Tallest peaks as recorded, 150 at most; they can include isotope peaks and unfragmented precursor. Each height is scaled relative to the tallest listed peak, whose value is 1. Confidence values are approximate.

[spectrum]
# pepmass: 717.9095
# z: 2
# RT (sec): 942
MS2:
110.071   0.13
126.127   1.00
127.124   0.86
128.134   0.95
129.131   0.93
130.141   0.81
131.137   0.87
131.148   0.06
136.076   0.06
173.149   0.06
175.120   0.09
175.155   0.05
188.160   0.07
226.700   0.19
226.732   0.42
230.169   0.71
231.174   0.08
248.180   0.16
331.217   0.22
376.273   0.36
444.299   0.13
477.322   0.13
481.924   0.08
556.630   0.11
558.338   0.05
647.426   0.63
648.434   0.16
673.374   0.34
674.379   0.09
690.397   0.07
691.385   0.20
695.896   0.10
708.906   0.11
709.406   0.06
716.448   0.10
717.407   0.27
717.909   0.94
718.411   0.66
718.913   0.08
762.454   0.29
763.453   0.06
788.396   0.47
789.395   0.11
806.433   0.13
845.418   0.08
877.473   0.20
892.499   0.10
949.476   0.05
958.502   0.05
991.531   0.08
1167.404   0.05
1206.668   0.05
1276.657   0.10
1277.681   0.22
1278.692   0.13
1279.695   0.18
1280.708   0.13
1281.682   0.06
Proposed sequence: [TMT6plex]-TLNDN[Deamidated]GITK[TMT6plex] (confident, 99%)
Formula: C56[13C]8H109N13[15N]2O21
Backbone bonds with an ion: 8 of 8
Measured neutral mass: 1433.804 Da
Order taken from the database: none
Peak annotations:
tag reporter	126.127
tag reporter	128.134
precursor 2+	717.909
tag reporter	129.131
tag reporter	131.137
tag reporter	127.124
tag reporter	130.141
whole tag	230.169
precursor 2+ 13C	718.411
y4	647.426
b5	788.396
y1	376.273
b4	673.374
y5	762.454
b1	331.217
y6	877.473
y4 13C	648.434
y2	477.322
b2	444.299
b5 13C	789.395
precursor-H2O 2+	708.906
b4 13C	674.379
b6	845.418
precursor 2+ 13C2	718.913
whole tag 13C	231.174
y7	991.531
precursor-H2O 2+ 13C	709.406
tag reporter	131.148
y5 13C	763.453
b3	558.338
b7	958.502

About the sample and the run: Source species: Arabidopsis thaliana. Experimental condition: material: whole seedlings. The peptides come from proteins digested with trypsin. Fragmentation by HCD; spectra measured on Q Exactive.